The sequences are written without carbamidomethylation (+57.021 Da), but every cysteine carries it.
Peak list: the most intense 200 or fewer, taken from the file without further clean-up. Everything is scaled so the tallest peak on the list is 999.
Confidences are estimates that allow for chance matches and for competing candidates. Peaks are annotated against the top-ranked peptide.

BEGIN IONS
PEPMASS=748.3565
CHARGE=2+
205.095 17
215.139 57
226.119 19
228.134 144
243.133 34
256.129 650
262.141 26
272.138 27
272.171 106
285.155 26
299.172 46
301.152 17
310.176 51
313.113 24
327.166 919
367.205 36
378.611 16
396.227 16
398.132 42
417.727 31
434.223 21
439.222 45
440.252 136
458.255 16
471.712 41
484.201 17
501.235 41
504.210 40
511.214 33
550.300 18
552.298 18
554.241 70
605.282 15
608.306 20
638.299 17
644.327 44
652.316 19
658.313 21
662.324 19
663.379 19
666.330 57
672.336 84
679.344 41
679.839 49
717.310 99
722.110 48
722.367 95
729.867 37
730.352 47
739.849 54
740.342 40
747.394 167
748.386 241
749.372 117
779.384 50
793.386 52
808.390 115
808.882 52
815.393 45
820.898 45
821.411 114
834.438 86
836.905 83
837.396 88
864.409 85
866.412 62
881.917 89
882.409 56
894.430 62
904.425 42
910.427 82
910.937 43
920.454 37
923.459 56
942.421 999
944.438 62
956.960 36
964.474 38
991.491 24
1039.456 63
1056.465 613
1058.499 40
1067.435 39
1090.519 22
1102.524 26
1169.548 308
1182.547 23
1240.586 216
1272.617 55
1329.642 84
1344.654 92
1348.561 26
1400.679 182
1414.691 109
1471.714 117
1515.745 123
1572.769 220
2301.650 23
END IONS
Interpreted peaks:
y3 +YEK 439.222
y4 +D 554.241
y5 +Y 717.310
y7 +PQ 942.421
y7++ 471.712
y8 +N 1056.465
y9 +L 1169.548
y10 +A 1240.586
b2 +(fo)-QV 256.129
b3 +A 327.166
b4 +L 440.252
a2 228.134
a3 299.172
p-NH3++ 739.849
int(PQ) 226.119
int(ALNP) 396.227
int(PQYD) 504.210
Best candidate: (fo)-QVALNPQYDYEK - good, 90%
Formula: C67H98N16O23 | Monoisotopic mass: 1494.6991 Da | Intensity explained: 49% | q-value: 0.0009 | Protein: DUF541 domain-containing protein (SAMN05444388_11433, A0A1M6XYU0) | Species: Flavobacterium johnsoniae

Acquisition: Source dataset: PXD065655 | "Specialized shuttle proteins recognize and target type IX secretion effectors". The sample was obtained from Flavobacterium johnsoniae. Conditions of this sample: strain: CJ1827 (streptomycin-resistant derivative of ATCC 17061); material: cell lysate; medium: Casitone Yeast Extract (CYE); extract: anti-GFP co-immunoprecipitation after DSSO cross-linking. Protease used: trypsin. Instrument | Q Exactive Plus. The peak lists were processed by MaxQuant, which moves fragments of known charge to their 1+ m/z.